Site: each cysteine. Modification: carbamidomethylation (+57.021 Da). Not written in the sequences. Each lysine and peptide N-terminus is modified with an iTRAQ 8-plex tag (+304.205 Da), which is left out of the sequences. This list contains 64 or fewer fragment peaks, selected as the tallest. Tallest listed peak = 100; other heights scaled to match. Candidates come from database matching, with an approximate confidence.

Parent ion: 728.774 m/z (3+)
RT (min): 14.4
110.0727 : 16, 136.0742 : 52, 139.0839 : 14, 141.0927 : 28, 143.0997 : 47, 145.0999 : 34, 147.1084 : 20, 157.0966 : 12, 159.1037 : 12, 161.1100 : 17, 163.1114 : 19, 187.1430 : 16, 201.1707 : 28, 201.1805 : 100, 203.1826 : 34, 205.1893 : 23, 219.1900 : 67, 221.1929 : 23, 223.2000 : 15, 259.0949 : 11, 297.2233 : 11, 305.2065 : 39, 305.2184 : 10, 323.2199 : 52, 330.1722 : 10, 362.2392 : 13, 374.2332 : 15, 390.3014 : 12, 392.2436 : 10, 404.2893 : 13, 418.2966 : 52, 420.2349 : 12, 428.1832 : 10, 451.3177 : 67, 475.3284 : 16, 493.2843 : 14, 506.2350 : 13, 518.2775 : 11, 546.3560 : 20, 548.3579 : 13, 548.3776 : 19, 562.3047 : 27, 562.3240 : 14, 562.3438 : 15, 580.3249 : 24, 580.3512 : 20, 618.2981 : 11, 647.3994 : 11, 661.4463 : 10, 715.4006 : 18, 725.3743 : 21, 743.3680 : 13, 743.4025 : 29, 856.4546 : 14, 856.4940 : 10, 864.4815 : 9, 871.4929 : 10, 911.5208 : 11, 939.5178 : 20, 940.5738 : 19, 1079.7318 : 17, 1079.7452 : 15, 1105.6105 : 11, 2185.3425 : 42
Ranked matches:
#1 IGATTDLEPVKK - strong
PTMs: only the fixed ones | Chemical formula: C77[13C]21H170N23[15N]3O28 | Theoretical neutral mass: 2183.3293 Da | Bonds covered: 6 of 11 | Observed mass: 2183.300 Da
Marked peaks: {"451.3177": "y1", "1079.7452": "y4", "661.4463": "y6++", "418.2966": "b1", "546.3560": "b3", "647.3994": "b4", "1105.6105": "b8", "390.3014": "a1"}

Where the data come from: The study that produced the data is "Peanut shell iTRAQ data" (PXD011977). Derived from Arachis hypogaea. Sample details: run type: fraction series; material: shell; extract: high-pH reversed-phase peptide fraction; itraq channels: mixed treatment conditions. Digestion protease: trypsin. The mass spectrometer was TripleTOF 5600.